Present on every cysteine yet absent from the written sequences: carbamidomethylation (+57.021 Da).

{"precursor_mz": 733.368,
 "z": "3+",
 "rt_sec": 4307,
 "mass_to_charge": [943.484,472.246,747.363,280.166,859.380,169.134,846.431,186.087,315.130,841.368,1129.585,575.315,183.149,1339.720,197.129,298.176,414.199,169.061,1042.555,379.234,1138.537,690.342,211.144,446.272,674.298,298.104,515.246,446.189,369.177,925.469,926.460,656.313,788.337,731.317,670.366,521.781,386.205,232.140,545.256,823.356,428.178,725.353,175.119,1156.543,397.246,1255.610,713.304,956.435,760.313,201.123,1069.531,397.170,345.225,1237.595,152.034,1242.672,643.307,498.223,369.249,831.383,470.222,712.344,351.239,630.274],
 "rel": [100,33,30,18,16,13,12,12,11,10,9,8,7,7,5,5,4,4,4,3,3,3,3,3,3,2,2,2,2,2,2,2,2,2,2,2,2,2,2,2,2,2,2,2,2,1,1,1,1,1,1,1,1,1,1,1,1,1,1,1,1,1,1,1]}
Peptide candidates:
- GQEVTDTGAPISVPVGDETLGR 0.99
Modified residues: none
Bonds covered: 20 of 21
Measured neutral mass: 2197.082 Da
Fragment ions: 169.061 [b2-NH3]; 169.134 [internal VP-CO]; 175.119 [y1]; 183.149 [internal PI-CO]; 186.087 [b2]; 197.129 [internal VP]; 201.123 [internal VT]; 211.144 [internal PI]; 232.140 [y2]; 280.166 [internal PIS-H2O]; 298.104 [b3-NH3]; 298.176 [internal PIS]; 315.130 [b3]; 345.225 [y3]; 369.177 [internal PVGD]; 386.205 [a4]; 397.170 [b4-NH3]; 397.246 [internal PISV]; 414.199 [b4]; 446.272 [y4]; 472.246 [y9 2+]; 498.223 [b5-NH3]; 515.246 [b5]; 521.781 [y10 2+]; 575.315 [y5]; 630.274 [b6]; 670.366 [y13 2+]; 690.342 [y6]; 713.304 [b7-H2O]; 731.317 [b7]; 747.363 [y7]; 788.337 [b8]; 831.383 [a9]; 841.368 [b9-H2O]; 846.431 [y8]; 859.380 [b9]; 925.469 [y9-H2O]; 926.460 [y9-NH3]; 943.484 [y9]; 956.435 [b10]; 1042.555 [y10]; 1129.585 [y11]; 1138.537 [b12-H2O]; 1156.543 [b12]; 1237.595 [b13-H2O]; 1242.672 [y12]; 1255.610 [b13]; 1339.720 [y13]

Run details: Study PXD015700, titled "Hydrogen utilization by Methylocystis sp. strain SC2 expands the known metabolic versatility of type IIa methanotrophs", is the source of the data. The sample under study is from Methylocystis hydrogenophila. Conditions of this sample: strain: SC2; material: cells. Proteolysis: trypsin. Instrument = Q Exactive.